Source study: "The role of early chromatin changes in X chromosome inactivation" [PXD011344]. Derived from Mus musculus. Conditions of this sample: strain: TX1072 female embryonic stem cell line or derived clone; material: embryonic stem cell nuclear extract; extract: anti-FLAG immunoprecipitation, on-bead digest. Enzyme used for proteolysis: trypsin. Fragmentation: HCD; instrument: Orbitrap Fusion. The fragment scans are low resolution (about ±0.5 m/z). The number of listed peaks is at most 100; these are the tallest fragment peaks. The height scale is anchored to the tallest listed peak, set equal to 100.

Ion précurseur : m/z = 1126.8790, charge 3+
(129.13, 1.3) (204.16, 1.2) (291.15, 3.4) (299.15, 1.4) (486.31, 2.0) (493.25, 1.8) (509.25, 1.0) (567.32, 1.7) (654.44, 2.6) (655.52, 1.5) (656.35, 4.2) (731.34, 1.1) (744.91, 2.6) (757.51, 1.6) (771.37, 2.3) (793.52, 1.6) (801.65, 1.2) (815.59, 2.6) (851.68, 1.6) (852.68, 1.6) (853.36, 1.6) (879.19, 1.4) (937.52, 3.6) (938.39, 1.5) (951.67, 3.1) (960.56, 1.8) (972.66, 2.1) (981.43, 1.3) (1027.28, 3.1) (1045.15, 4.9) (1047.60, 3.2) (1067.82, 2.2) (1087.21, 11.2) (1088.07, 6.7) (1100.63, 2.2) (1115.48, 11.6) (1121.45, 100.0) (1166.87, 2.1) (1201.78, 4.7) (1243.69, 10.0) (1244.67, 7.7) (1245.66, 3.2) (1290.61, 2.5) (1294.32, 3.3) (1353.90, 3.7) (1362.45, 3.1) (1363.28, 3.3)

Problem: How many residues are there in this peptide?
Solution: Its length is 30 residues.

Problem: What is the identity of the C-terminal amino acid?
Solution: Lysine (K)

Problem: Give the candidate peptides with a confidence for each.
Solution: QGLLDKHGKPTDNTPATWKQDYIDYSDSGK, 0.99

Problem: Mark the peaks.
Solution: 1201.78 y21++, 656.35 y6, 937.52 y16++, 291.15 y3, 1294.32 y23++, 1047.60 y9, 951.67 y25+++, 1290.61 y11, 771.37 y7, 1166.87 b21++, 493.25 y5, 204.16 y2

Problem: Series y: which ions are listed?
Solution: y2, y3, y5, y6, y7, y9, y11, y16, y21, y23 and y25.

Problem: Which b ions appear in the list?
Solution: b21.